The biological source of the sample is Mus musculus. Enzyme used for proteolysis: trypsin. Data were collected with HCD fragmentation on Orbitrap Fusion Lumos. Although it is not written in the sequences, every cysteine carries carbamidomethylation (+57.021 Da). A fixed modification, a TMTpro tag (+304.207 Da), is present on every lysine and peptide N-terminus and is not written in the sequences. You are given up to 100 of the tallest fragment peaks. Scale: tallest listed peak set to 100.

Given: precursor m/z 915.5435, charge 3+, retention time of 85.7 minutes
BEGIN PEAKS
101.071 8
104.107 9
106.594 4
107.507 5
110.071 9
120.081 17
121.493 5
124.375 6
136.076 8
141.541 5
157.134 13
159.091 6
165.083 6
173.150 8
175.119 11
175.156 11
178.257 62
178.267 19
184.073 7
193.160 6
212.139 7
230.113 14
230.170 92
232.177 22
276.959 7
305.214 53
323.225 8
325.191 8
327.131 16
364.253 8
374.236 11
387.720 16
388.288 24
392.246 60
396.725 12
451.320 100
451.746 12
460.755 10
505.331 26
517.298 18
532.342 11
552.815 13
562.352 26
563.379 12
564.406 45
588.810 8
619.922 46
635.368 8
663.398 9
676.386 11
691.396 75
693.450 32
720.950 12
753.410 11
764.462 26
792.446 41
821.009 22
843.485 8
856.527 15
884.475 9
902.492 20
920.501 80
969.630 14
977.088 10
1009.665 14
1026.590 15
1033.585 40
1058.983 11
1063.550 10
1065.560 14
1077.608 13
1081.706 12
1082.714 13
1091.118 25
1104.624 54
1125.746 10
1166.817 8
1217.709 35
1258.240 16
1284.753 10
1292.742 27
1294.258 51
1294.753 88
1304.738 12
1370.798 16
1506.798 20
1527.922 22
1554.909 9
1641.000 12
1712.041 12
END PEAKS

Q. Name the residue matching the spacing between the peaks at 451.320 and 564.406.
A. Difference 113.086, in line with leucine or isoleucine (L/I) (residue mass 113.084).

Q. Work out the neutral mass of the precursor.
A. 2743.609 Da = 3 × (m/z − 1.00728).

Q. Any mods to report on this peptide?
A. No reportable modification.

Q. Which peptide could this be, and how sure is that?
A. SLGETQLALSSDLKELK
How sure: very high

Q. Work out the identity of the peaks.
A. 451.320 -> y1 | 920.501 -> b6 | 691.396 -> b4 | 392.246 -> b1 | 1104.624 -> b8 | 305.214 -> cleaved tag | 619.922 -> y5++ | 564.406 -> y2 | 792.446 -> b5 | 1033.585 -> b7 | 1217.709 -> b9 | 693.450 -> y3 | 505.331 -> b2 | 764.462 -> y8++ | 562.352 -> b3 | 1091.118 -> b15++ | 821.009 -> y9++ | 1527.922 -> y8 | 902.492 -> b6-H2O | 1506.798 -> b12 | 856.527 -> y10++ | 1026.590 -> b14++ | 230.113 -> internal TQ | 1712.041 -> y10 | 1641.000 -> y9 | 1304.738 -> b10 | 720.950 -> y7++ | 563.379 -> y4++ | 1125.746 -> y4 | 663.398 -> a4 | 364.253 -> a1 | 101.071 -> Q immonium

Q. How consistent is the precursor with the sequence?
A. We calculate m/z 915.5457, so the error is -2.4 ppm.